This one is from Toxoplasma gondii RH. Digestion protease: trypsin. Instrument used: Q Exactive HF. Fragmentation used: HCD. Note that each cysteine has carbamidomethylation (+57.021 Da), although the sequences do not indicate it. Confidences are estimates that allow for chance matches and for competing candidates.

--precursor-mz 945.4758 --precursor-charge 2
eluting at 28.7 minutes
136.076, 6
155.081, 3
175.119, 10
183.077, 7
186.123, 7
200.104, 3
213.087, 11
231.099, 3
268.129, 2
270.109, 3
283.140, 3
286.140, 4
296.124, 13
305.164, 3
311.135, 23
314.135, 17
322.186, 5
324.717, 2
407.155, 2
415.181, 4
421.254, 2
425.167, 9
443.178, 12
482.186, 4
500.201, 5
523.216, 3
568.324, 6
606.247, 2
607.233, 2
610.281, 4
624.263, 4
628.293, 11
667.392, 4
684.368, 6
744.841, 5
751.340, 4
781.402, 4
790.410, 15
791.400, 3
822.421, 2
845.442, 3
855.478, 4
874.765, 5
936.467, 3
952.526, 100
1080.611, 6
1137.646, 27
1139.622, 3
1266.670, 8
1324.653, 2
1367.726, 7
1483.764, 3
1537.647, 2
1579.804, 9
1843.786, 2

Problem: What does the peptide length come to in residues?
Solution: It contains 17 residues.

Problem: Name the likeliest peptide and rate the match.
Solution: (-17.03)-QAQPDTEGKPSTVFVFR - very strong

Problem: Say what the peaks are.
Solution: y1+ at 175.119, y2+ at 322.186, y3+ at 421.254, y4+ at 568.324, y5+ at 667.392, y7+ at 855.478, y8+ at 952.526, y9+ at 1080.611, y10+ at 1137.646, y11+ at 1266.670, y12+ at 1367.726, y12++ at 684.368, y14+ at 1579.804, y14++ at 790.410, b2+ at 183.077, b3+ at 311.135, b5+ at 523.216, b6+ at 624.263, y2-NH3+ at 305.164, y14-H2O++ at 781.402, y15-H2O++ at 845.442, b6-H2O+ at 606.247, b6-NH3+ at 607.233, a2+ at 155.081, a3+ at 283.140, parent-H2O++ at 936.467, internal GK at 186.123, internal AQ at 200.104, internal PD at 213.087, internal TE at 231.099, internal PST-H2O at 268.129, internal PST at 286.140, internal PDT-H2O at 296.124, internal PDT at 314.135, internal PDTE at 443.178, internal PDTEG at 500.201, internal PDTEGK at 628.293

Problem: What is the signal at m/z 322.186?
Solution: m/z 322.186 corresponds to y2+, i.e. the last 2 residues (FR), charge 1+.

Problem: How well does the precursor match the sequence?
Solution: Using the theoretical m/z of 945.4732, one obtains an error of +2.7 ppm.